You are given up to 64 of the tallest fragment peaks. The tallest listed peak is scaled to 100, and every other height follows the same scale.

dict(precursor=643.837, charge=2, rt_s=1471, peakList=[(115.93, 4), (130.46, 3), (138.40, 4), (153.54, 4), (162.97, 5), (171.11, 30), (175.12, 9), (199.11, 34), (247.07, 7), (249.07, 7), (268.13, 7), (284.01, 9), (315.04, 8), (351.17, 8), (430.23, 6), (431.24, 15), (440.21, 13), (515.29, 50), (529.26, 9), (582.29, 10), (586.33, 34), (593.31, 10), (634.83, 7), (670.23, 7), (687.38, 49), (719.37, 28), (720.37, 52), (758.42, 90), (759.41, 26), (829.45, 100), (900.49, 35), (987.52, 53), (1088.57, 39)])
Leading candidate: TPTSAAATAPSGVR 99%
Monoisotopic mass: 1285.6626 Da; Share of listed intensity explained: 74%; Bond coverage: 10 of 13; Taxon: Homo sapiens; Stretches of unproven order: P10-V13
Interpreted peaks:
171.11 a(2)
175.12 y(1)
199.11 b(2)
440.21 b(5)-H2O
515.29 y(5)
529.26 b(6)
582.29 b(7)-H2O
586.33 y(6)
593.31 y(13)^2
634.83 prec-H2O^2
687.38 y(7)
758.42 y(8)
829.45 y(9)
900.49 y(10)
987.52 y(11)
1088.57 y(12)

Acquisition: This one is from Homo sapiens. Tandem mass spectra were obtained by HCD.